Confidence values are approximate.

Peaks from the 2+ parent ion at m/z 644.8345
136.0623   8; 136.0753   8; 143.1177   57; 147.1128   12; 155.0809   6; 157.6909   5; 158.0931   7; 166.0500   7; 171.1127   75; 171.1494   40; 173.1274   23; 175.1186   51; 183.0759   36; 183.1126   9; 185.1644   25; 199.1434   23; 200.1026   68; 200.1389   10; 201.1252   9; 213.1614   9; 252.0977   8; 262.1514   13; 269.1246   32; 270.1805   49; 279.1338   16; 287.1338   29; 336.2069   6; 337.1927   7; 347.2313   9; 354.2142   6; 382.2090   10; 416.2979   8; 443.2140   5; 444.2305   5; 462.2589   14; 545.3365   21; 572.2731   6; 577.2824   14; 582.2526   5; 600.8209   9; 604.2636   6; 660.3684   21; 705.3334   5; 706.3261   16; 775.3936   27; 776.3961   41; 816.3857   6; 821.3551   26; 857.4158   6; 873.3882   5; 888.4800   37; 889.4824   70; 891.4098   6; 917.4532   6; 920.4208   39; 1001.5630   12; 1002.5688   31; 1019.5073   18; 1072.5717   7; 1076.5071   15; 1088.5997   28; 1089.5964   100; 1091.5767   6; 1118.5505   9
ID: AVVVVDEN[+0.9840]DTVK
Assignment confidence: 0.99
PTMs: deamidation on N8; Molecular formula: C55H93N13O22; Calculated mass: 1287.6558 Da; Precursor error: -1.1 ppm; Cleavages seen: 9 of 11; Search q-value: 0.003; Protein match: Thiol peroxidase (tpx, Q1LIT6); Location: 133-144; Species: Cupriavidus metallidurans; Observed mass: 1287.654 Da
Peak annotations: 143.1177 is a2, 147.1128 is y1, 171.1127 is b2, 270.1805 is b3, 347.2313 is y3, 443.2140 is int. VVDE, 462.2589 is y4, 577.2824 is y5, 706.3261 is y6, 821.3551 is y7, 920.4208 is y8, 1118.5505 is y10

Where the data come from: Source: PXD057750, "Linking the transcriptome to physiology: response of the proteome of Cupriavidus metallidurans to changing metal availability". Organism: Cupriavidus metallidurans CH34. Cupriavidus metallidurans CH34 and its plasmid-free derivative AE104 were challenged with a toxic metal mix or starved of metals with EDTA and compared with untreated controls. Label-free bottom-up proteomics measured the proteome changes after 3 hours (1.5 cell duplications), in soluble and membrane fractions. Experimental condition: medium: Tris-buffered mineral salt medium with sodium gluconate. Proteins were digested with trypsin. Measured on Orbitrap Exploris 480 (HCD).